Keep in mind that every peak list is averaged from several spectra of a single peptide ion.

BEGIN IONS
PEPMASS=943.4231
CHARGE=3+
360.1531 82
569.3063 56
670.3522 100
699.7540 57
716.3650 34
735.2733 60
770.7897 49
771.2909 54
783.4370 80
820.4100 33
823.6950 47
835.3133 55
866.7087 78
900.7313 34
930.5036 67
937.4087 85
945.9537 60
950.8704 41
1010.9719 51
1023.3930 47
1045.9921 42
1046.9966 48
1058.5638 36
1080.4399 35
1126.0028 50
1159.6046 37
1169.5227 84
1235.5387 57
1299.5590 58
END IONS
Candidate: MVEMSC[+57.0215]AEHDAHAAETQFLTHTVGR
Confidence in the match: 99%
Lower-ranked matches: none in contention
Calculated monoisotopic mass: 2827.2476 Da | Explained intensity: 79% | Bond coverage: 15 of 24
Peaks accounted for: 569.3063 (y5); 670.3522 (y6); 783.4370 (y7); 930.5036 (y8); 1058.5638 (y9); 1159.6046 (y10); 945.9537 (y17++); 1045.9921 (y19++); 1126.0028 (y20++); 1169.5227 (y21++); 823.6950 (y22+++); 1299.5590 (y23++); 866.7087 (y23+++); 360.1531 (b3); 699.7540 (b12++); 735.2733 (b13++); 770.7897 (b14++); 835.3133 (b15++); 1023.3930 (b18++); 937.4087 (precursor-H2O+++); 771.2909 (b14++ M+1)

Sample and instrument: This one is from Zea mays. Tandem mass spectra were obtained by CID.